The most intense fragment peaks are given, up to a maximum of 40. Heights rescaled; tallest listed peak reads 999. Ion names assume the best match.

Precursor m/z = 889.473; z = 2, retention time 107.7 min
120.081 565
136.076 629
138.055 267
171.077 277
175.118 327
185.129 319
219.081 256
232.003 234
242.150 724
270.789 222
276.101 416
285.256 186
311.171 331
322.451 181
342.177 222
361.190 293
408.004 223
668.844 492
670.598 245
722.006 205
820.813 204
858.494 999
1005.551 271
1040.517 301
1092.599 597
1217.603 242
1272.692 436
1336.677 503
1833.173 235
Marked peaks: y8 858.494, y10 1092.599, y12 1336.677, y12++ 668.844, b2 185.129, b3 242.150, y12-CH4SO 1272.692, imm F 120.081
Rank 1: AIGLSPM[Oxidation]SFPTADLTLK [0.90]
Modified residues: oxidation on M7 | Molecular formula: C80H132N18O25S | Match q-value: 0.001 | Protein match: Protein PRRC2B (PRRC2B, Q5JSZ5) | Position in protein: 1839-1855 | Neutral mass: 1776.931 Da | Order taken from the database: A1-I2, L4-S5, P6-M7, S8-F9, P10-K17

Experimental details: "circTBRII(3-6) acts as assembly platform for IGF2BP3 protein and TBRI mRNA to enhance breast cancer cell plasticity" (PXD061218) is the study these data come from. This sample is of Homo sapiens origin. Conditions of this sample: strain: MDA-MB-231; material: cell lysate; extract: RNA pull-down with biotinylated antisense probe, on-bead tryptic digest. The peptides come from proteins digested with trypsin. Fragmentation: HCD; instrument: Orbitrap Exploris 480.